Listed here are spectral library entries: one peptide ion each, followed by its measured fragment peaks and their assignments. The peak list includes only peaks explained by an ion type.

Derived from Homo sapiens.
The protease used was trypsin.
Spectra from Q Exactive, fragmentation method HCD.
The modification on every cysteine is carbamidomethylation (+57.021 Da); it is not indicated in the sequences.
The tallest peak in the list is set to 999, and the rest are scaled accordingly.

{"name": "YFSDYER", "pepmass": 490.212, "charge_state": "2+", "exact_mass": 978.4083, "mz_values": [102.055, 112.087, 120.081, 136.076, 158.093, 175.119, 207.113, 217.098, 235.106, 283.144, 287.135, 293.113, 450.199, 467.225, 582.250, 669.281, 798.344, 816.350], "intensity_values": [27, 25, 655, 999, 37, 189, 15, 39, 52, 251, 21, 17, 19, 191, 36, 353, 23, 141], "label": ["E immonium", "R-NH3 immonium", "F immonium", "Y immonium", "y1-NH3", "y1", "internal FS-CO", "internal FS-H2O", "internal FS", "a2", "y2-NH3", "internal YE", "y3-NH3", "y3", "y4", "y5", "y6-H2O", "y6"]}
Est. probability: 99%